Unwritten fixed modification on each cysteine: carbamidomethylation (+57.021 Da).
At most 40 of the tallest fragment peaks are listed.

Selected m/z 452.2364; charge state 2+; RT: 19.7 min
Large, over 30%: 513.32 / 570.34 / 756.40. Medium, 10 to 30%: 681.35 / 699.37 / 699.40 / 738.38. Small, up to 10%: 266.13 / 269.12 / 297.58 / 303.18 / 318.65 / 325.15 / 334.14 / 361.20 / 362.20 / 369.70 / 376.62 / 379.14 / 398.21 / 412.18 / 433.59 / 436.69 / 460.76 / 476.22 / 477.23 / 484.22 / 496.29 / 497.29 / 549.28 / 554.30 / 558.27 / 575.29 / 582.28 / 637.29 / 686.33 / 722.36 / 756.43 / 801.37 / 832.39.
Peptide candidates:
1) FGEGPIQR, 99%
Elemental formula: C40H62N12O12; Precursor error: -3.1 ppm; Explained intensity: 56%; Bond coverage: 5 of 7; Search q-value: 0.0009; Protein match: Succinate dehydrogenase flavoprotein subunit (CCNA_03642, A0A0H3CCQ9); Residues: 129-136; Observed mass: 902.458 Da; Specificity: one end was not made by the enzyme; Stretches of unproven order: P5-I6, Q7-R8
Annotation: y2 303.18; y4 513.32; y5 570.34; y6 699.37; y7 756.40; b3 334.14; y4-NH3 496.29; y7-H2O 738.38; y7-H2O^2+ 369.70

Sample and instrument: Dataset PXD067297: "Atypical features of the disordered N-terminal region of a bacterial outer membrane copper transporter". Source organism: Caulobacter vibrioides NA1000. The protease used was trypsin. Instrument | timsTOF Pro.